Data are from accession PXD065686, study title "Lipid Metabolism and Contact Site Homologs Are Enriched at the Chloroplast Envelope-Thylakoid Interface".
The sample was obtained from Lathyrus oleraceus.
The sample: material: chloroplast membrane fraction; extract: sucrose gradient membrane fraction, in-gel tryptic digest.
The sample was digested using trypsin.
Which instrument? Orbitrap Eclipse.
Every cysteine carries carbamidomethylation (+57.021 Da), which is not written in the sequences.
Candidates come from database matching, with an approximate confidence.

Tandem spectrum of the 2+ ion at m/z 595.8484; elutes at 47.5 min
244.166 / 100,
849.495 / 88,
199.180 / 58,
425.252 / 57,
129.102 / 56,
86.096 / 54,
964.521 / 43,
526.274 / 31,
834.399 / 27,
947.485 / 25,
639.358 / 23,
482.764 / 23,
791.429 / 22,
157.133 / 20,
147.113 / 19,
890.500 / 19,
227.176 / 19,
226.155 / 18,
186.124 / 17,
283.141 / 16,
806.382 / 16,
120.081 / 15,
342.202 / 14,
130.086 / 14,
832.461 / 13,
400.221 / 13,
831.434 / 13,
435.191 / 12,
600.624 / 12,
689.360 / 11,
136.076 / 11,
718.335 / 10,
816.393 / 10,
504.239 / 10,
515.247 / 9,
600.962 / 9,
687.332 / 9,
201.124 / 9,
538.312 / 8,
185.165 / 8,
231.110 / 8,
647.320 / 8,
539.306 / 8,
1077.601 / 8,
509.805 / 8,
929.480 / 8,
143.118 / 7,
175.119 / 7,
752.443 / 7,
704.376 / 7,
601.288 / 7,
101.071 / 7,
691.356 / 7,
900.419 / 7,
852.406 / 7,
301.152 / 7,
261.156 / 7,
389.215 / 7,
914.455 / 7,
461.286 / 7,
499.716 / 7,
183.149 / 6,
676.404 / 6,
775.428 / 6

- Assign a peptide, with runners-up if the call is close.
  ILDPLLHQNK - 99%

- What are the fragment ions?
  86.096	L/I immonium
101.071	Q immonium
129.102	y1-H2O
130.086	y1-NH3
147.113	y1
199.180	a2
227.176	b2
261.156	y2
342.202	b3
389.215	y3
425.252	y7++
461.286	internal PLLH
482.764	y8++
526.274	y4
539.306	y9++
639.358	y5
752.443	y6
832.461	y7-NH3
849.495	y7
964.521	y8
1077.601	y9

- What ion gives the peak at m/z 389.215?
  The annotation at m/z 389.215 is y3, which stands for the last 3 residues (QNK), charge 1+.

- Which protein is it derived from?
  Protein RETICULATA-RELATED 4 (KIW84_074924, A0A9D5A168, Pisum sativum), residues 335 to 344.

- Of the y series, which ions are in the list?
  y1, y2, y3, y4, y5, y6, y7, y8 and y9.